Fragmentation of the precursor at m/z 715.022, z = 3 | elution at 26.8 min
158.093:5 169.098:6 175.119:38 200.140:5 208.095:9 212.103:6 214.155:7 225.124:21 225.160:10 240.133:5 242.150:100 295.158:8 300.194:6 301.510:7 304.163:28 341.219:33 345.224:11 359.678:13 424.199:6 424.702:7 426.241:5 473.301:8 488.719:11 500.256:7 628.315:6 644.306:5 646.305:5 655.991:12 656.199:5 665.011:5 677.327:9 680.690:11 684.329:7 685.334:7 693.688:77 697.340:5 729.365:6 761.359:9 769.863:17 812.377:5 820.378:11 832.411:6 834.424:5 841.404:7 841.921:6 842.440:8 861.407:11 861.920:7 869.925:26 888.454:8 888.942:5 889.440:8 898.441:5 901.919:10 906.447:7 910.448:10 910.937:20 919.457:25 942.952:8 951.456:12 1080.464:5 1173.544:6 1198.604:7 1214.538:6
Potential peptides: no confident match
Precursor neutral mass: 2142.044 Da

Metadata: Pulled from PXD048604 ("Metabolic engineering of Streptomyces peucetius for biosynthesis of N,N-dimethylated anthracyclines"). The origin of the sample is Streptomyces peucetius subsp. caesius. For digestion, trypsin was used. The mass spectrometer used was Q Exactive HF, with HCD as the fragmentation method.